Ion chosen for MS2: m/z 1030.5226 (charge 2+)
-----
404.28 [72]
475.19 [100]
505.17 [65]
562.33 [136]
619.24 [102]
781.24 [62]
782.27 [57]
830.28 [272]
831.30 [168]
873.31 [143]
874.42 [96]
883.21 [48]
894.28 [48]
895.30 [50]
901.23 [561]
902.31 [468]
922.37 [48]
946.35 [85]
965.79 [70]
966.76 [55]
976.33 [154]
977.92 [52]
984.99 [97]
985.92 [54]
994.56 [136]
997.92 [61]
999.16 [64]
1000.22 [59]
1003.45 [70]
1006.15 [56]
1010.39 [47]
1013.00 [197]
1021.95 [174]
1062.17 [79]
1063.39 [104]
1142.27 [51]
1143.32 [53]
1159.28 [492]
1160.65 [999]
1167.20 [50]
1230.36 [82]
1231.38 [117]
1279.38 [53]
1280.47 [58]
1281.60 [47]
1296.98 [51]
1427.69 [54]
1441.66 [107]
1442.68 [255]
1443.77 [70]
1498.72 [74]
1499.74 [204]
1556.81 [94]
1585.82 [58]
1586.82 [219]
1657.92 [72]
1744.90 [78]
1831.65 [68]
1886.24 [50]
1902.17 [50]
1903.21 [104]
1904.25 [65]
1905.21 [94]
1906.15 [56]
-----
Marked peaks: y4 505.17; y6 +FE 781.24; y7 +L 894.28; y10 +PPA 1159.28; y11 +A 1230.36; y13 +PN 1441.66; y14 +G 1498.72; y15 +S 1585.82; b2 +[+229.1629]-SS 404.28; b3 +A 475.19; b4 +S 562.33; b5 +G 619.24; b7 +PN 830.28; b8 +A 901.23; b8-H2O 883.21; a8 873.31; b7 iso1 831.30
Leading candidate: [+229.1629]-SSASGPNAPPALFELC[+57.0215]GR [99%]
PTMs: a TMT 6/10/11-plex tag on the N-terminus and carbamidomethylation on C16; Formula: C86[13C]4H143N24[15N]O28S; Calculated monoisotopic mass: 2059.0360 Da; Mass error: -2.6 ppm; Protein: Leucine-rich repeat-containing protein 41 (LRRC41, Q15345); Location: 35-52; Observed mass: 2059.031 Da; Order not shown by the fragments: S1-S2, P6-N7, P9-A11, F13-E14, L15-R18

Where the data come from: Sample origin: Homo sapiens. Sample details: run type: fraction series; material: hiPSC-derived pancreatic endocrine cells and adult pancreatic islets (mixed in TMT pool); extract: basic pH reversed-phase peptide fraction. Digestion protease: trypsin. MS/MS on Orbitrap Fusion, fragmentation by CID. Fragments were measured at unit resolution, so match them within 0.5 m/z.